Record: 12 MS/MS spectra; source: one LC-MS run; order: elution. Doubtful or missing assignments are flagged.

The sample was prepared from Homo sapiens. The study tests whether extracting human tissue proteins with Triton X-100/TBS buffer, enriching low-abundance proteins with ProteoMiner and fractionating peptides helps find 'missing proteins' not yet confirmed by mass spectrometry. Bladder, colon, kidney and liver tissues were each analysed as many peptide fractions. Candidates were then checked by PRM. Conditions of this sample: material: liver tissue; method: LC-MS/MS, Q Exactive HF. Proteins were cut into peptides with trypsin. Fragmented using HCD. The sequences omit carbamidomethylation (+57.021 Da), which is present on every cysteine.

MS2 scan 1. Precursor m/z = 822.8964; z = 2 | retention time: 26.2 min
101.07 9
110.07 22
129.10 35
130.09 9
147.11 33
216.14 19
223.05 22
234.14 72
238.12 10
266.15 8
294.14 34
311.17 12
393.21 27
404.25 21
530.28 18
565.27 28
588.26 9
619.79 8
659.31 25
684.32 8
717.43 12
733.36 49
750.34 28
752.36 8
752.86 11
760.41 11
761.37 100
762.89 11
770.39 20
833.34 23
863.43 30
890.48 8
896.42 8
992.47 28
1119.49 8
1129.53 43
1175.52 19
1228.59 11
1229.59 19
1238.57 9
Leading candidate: (+42.01)-M(+15.99)VQVHELGCEGISK
How sure: high, 90%
Not ruled out: none
Protein: Protein transport protein Sec23A (SEC23A, Q15436) | Taxon: Homo sapiens
Annotated peaks:
| m/z | ion |
|---|---|
| 234.14 | y2 |
| 1129.53 | y10 |
| 129.10 | y1-18 |
| 147.11 | y1 |
| 863.43 | y8 |
| 992.47 | y9 |
| 565.27 | y10(2+) |
| 750.34 | y7 |
| 110.07 | immonium H |
| 404.25 | y4 |
| 216.14 | y2-18 |
| 1228.59 | y11 |
| 101.07 | immonium Q |
| 130.09 | y1-17 |

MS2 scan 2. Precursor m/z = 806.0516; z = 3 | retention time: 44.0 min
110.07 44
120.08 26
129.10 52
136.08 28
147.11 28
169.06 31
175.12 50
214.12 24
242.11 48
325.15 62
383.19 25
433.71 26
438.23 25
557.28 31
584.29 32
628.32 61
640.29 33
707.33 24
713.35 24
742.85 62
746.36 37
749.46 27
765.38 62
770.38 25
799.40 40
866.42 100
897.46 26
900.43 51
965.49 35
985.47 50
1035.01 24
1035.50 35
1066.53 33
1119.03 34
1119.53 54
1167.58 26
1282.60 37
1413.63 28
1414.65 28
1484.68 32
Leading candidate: (+42.01)-M(+15.99)ASVGLSDIAMDTTVTHATSHGR
How sure: high, 90%
Not ruled out: none
Protein: Basement membrane-specific heparan sulfate proteoglycan core protein (HSPG2, P98160) | Taxon: Homo sapiens
Annotated peaks:
| m/z | ion |
|---|---|
| 866.42 | y8 |
| 742.85 | y14(2+) |
| 765.38 | y7 |
| 628.32 | y6 |
| 900.43 | y17(2+) |
| 985.47 | y19(2+) |
| 175.12 | y1 |
| 110.07 | immonium H |
| 799.40 | y15(2+) |
| 1282.60 | y12 |
| 965.49 | y9 |
| 1035.50 | y20(2+)+i |
| 1066.53 | y10 |
| 1484.68 | y14 |
| 584.29 | y11(2+) |
| 557.28 | y5 |
| 1413.63 | y13 |
| 1167.58 | y11 |
| 433.71 | y8(2+) |
| 383.19 | y7(2+) |
| 1035.01 | y20(2+) |
| 707.33 | y13(2+) |

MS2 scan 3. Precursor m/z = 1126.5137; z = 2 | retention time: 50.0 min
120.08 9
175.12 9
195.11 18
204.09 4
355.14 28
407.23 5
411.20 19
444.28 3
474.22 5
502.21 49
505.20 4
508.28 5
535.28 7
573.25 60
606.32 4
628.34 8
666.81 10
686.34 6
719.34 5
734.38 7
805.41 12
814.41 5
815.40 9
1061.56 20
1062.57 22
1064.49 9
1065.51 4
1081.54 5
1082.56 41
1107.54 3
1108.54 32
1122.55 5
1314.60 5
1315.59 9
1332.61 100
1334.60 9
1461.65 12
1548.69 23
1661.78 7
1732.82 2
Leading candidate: (+42.01)-IGCFALSEPGNGSDAGAASTTAR
How sure: very high, 99%
Not ruled out: none
Protein: Short-chain specific acyl-CoA dehydrogenase, mitochondrial (ACADS, P16219) | Taxon: Homo sapiens
Annotated peaks:
| m/z | ion |
|---|---|
| 573.25 | b5-18 |
| 502.21 | b4-18 |
| 355.14 | b3-18 |
| 1548.69 | y17 |
| 195.11 | b2-18 |
| 805.41 | y9 |
| 1461.65 | y16 |
| 666.81 | y15(2+) |
| 175.12 | y1 |
| 1315.59 | y15-17 |
| 120.08 | immonium F |
| 1064.49 | y12 |
| 1661.78 | y18 |
| 734.38 | y8 |
| 535.28 | y5 |
| 686.34 | b6-18 |
| 606.32 | y6 |
| 1732.82 | y19 |

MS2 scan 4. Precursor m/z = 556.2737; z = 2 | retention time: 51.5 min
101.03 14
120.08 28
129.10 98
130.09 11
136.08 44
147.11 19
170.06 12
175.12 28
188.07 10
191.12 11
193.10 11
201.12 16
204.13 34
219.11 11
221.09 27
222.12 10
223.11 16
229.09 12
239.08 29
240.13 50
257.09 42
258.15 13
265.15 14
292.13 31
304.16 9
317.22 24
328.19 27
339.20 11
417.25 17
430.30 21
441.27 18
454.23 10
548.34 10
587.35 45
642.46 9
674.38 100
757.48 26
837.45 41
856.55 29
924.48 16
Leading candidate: (+43.01)-GSSYSGLLER
How sure: very high, 99%
Not ruled out: none
Protein: NAD kinase 2, mitochondrial (NADK2, Q4G0N4) | Taxon: Homo sapiens
Annotated peaks:
| m/z | ion |
|---|---|
| 674.38 | y6 |
| 240.13 | internal-SGL-18 |
| 587.35 | y5 |
| 136.08 | immonium Y |
| 257.09 | b3-18 |
| 837.45 | y7 |
| 175.12 | y1 |
| 417.25 | y3 |
| 924.48 | y8 |
| 101.03 | b1 |
| 258.15 | internal-SGL |
| 170.06 | b2-18 |
| 188.07 | b2 |
| 454.23 | y8-17(2+) |
| 304.16 | y2 |

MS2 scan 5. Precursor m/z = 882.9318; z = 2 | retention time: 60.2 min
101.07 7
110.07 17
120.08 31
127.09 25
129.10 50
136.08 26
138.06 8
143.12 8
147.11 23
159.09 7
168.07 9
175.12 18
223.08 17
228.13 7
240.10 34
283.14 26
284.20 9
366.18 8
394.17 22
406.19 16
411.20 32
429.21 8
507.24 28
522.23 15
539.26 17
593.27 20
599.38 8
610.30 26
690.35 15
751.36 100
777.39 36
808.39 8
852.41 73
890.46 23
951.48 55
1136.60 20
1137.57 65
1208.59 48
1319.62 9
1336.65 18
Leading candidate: (+43.01)-EQKQAWVTPFTSGDK
How sure: moderate, 70%
Not ruled out: EQK(+43.01)QAWVTPFTSGDK (very low, 30%)
Protein: Short-chain specific acyl-CoA dehydrogenase, mitochondrial (ACADS, P16219) | Taxon: Homo sapiens
Annotated peaks under the best match:
| m/z | ion |
|---|---|
| 751.36 | y7 |
| 852.41 | y8 |
| 951.48 | y9 |
| 129.10 | y1-18 |
| 1208.59 | y11 |
| 411.20 | b3-18 |
| 120.08 | immonium F |
| 507.24 | y5 |
| 610.30 | b5-18 |
| 147.11 | y1 |
| 1336.65 | y12 |
| 539.26 | b4-18 |
| 406.19 | y4 |
| 1319.62 | y12-17 |
| 429.21 | b3 |
| 101.07 | immonium Q |
| 159.09 | immonium W |

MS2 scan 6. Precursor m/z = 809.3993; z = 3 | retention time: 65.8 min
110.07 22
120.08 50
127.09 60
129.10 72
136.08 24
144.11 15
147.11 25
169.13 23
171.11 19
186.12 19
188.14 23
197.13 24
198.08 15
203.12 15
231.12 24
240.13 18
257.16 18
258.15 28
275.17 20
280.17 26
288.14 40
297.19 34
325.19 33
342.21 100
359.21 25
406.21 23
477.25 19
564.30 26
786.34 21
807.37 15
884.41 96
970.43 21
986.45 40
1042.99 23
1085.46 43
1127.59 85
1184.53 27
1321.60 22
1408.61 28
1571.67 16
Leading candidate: (+43.01)-LGKLGFPVYSHVDYSNEAMQK
How sure: high, 95%
Not ruled out: none
Protein: Glycine N-acyltransferase (GLYAT, Q6IB77) | Taxon: Homo sapiens
Annotated peaks:
| m/z | ion |
|---|---|
| 342.21 | b3 |
| 884.41 | y15(2+) |
| 129.10 | a1 |
| 120.08 | immonium F |
| 1085.46 | y9 |
| 986.45 | y17(2+) |
| 325.19 | b3-17 |
| 258.15 | y2-17 |
| 1408.61 | y12 |
| 1184.53 | y10 |
| 147.11 | y1 |
| 197.13 | internal-PV |
| 136.08 | immonium Y |
| 1042.99 | y18(2+) |
| 406.21 | y3 |
| 169.13 | internal-PV-28 |
| 1321.60 | y11 |
| 110.07 | immonium H |
| 786.34 | y13(2+) |
| 970.43 | y8 |
| 275.17 | y2 |
| 477.25 | y4 |
| 186.12 | a2 |
| 171.11 | internal-LG |
| 257.16 | y2-18 |
| 1571.67 | y13 |
| 807.37 | y7 |

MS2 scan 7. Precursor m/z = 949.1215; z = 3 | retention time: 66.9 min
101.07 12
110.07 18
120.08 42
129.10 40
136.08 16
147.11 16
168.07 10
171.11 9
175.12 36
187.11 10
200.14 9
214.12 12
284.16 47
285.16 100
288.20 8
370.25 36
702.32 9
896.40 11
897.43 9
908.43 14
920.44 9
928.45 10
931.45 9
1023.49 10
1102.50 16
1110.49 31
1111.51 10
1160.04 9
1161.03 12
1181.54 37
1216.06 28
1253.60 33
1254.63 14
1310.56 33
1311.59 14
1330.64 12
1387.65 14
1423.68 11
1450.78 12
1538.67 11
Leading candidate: LGNLQTLDLSHNDIEASDCCSLQLK via the M+1 peak
How sure: high, 90%
Not ruled out: none
Protein: CD180 antigen (CD180, Q99467) | Taxon: Homo sapiens
Annotated peaks:
| m/z | ion |
|---|---|
| 285.16 | b3 |
| 129.10 | y1-18 |
| 1181.54 | y10 |
| 370.25 | y3-18 |
| 1310.56 | y11 |
| 1110.49 | y9 |
| 110.07 | immonium H |
| 147.11 | y1 |
| 908.43 | y7 |
| 101.07 | immonium Q |
| 1423.68 | y12 |
| 1538.67 | y13 |
| 1160.04 | y20(2+) |
| 171.11 | b2 |

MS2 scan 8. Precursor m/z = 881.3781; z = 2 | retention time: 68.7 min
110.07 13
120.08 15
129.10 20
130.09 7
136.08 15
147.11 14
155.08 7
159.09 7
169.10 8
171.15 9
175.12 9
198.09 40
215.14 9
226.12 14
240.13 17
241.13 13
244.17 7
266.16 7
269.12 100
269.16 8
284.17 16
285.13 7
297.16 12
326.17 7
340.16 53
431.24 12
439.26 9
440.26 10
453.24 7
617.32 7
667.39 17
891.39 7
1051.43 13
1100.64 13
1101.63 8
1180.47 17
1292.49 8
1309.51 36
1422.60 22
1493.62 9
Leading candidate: (+43.01)-GPAAIEECCNWFHK
How sure: very high, 99%
Not ruled out: none
Protein: Glycogen debranching enzyme (AGL, P35573) | Taxon: Homo sapiens
Annotated peaks:
| m/z | ion |
|---|---|
| 269.12 | b3 |
| 340.16 | b4 |
| 198.09 | b2 |
| 1309.51 | y9 |
| 1422.60 | y10 |
| 129.10 | y1-18 |
| 240.13 | internal-PAA |
| 1180.47 | y8 |
| 284.17 | y2 |
| 120.08 | immonium F |
| 147.11 | y1 |
| 241.13 | a3 |
| 110.07 | immonium H |
| 1051.43 | y7 |
| 431.24 | y3 |
| 1493.62 | y11 |
| 169.10 | internal-PA |
| 1292.49 | y9-17 |
| 159.09 | immonium W |
| 266.16 | y2-18 |
| 617.32 | y4 |
| 453.24 | b5 |
| 285.13 | internal-FH |
| 891.39 | y6 |
| 130.09 | y1-17 |

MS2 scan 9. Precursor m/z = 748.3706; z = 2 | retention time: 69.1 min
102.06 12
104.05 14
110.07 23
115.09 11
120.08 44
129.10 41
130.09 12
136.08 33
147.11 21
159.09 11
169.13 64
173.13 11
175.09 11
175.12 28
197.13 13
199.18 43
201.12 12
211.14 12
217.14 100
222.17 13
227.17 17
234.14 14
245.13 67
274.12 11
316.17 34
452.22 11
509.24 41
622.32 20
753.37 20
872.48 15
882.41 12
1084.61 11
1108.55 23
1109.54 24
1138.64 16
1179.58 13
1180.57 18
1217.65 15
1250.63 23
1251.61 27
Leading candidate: IMAAGGLQ(+0.98)MIGSMSK
How sure: very high, 99%
Not ruled out: none
Protein: Alanine--glyoxylate aminotransferase (AGXT, P21549) | Taxon: Homo sapiens
Annotated peaks:
| m/z | ion |
|---|---|
| 217.14 | a2 |
| 245.13 | b2 |
| 509.24 | y5 |
| 129.10 | y1-18 |
| 316.17 | b3 |
| 1251.61 | y13 |
| 1109.54 | y11 |
| 147.11 | y1 |
| 622.32 | y6 |
| 753.37 | y7 |
| 1180.57 | y12 |
| 234.14 | y2 |
| 104.05 | immonium M |
| 130.09 | y1-17 |
| 882.41 | y8 |
| 452.22 | y4 |
| 274.12 | internal-MAA |

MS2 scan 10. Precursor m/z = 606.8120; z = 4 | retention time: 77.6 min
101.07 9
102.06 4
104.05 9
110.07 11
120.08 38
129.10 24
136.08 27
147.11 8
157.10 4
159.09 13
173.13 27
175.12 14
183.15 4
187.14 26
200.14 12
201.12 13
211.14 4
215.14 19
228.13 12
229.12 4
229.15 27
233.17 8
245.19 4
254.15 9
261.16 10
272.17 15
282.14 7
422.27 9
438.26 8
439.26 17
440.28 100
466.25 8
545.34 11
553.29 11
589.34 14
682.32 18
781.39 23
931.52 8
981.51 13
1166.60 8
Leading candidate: TLMTQIDGVN(+0.98)LAANSLVESGHPR
How sure: very low, 35%
Not ruled out: TLMTQ(+0.98)IDGVNLAANSLVESGHPR (very low, 35%); TLMTQIDGVNLAANSLVESGHPR via the M+1 peak (very low, 10%); TLMTQIDGVNLAAN(+0.98)SLVESGHPR (very low, 5%)
Protein: Spectrin beta chain, erythrocytic (SPTB, P11277) | Taxon: Homo sapiens
Annotated peaks under the best match:
| m/z | ion |
|---|---|
| 187.14 | a2 |
| 781.39 | y7 |
| 215.14 | b2 |
| 682.32 | y6 |
| 272.17 | y2 |
| 175.12 | y1 |
| 981.51 | y9 |
| 110.07 | immonium H |
| 553.29 | y5 |
| 101.07 | immonium Q |
| 104.05 | immonium M |
| 1166.60 | y11 |
| 466.25 | y4 |
| 102.06 | immonium E |

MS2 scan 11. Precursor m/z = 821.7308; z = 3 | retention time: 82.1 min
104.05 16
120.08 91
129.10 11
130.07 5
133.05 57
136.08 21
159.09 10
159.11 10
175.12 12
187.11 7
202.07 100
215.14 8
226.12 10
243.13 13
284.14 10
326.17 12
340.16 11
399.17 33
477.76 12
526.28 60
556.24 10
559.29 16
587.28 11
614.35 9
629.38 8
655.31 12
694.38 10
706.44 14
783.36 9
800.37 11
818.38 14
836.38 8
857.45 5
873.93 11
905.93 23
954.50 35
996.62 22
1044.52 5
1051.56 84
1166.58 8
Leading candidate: LNPQNSEVMPWDPPYYSGVIR via the M+1 peak
How sure: low, 50%
Not ruled out: LN(+0.98)PQNSEVMPWDPPYYSGVIR (very low, 30%); LNPQN(+0.98)SEVMPWDPPYYSGVIR (very low, 5%)
Protein: Mitochondrial intermediate peptidase (MIPEP, Q99797) | Taxon: Homo sapiens
Annotated peaks under the best match:
| m/z | ion |
|---|---|
| 1051.56 | y9 |
| 526.28 | y9(2+) |
| 954.50 | y8 |
| 399.17 | internal-PWD |
| 136.08 | immonium Y |
| 104.05 | immonium M |
| 477.76 | y8(2+) |
| 175.12 | y1 |
| 655.31 | internal-PQNSEV |
| 340.16 | internal-NPQ |
| 159.09 | immonium W |
| 694.38 | y6 |
| 556.24 | internal-PQNSE |
| 783.36 | b7 |
| 1166.58 | y10 |
| 857.45 | y7 |

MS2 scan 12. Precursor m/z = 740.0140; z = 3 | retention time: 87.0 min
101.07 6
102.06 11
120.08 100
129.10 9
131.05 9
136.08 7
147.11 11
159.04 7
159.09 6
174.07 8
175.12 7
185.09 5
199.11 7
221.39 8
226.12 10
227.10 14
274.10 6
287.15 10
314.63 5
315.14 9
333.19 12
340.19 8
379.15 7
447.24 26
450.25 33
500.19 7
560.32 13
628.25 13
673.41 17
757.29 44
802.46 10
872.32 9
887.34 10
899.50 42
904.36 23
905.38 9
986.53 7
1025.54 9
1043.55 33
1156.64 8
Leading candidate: (+43.01)-DPQNCQEFLGSPELINWK
How sure: very high, 99%
Not ruled out: none
Protein: Glycine N-acyltransferase (GLYAT, Q6IB77) | Taxon: Homo sapiens
Annotated peaks:
| m/z | ion |
|---|---|
| 120.08 | immonium F |
| 757.29 | internal-PQNCQE |
| 899.50 | y7 |
| 1043.55 | y9 |
| 450.25 | y7(2+) |
| 447.24 | y3 |
| 673.41 | y5 |
| 227.10 | internal-PE |
| 628.25 | internal-PQNCQ |
| 560.32 | y4 |
| 333.19 | y2 |
| 147.11 | y1 |
| 102.06 | immonium E |
| 226.12 | internal-PQ |
| 802.46 | y6 |
| 131.05 | a1 |
| 1025.54 | y9-18 |
| 129.10 | y1-18 |
| 1156.64 | y10 |
| 340.19 | internal-PEL |
| 159.04 | b1 |
| 500.19 | internal-PQNC |
| 986.53 | y8 |
| 199.11 | internal-PE-28 |
| 101.07 | immonium Q |
| 159.09 | immonium W |
| 185.09 | internal-SP |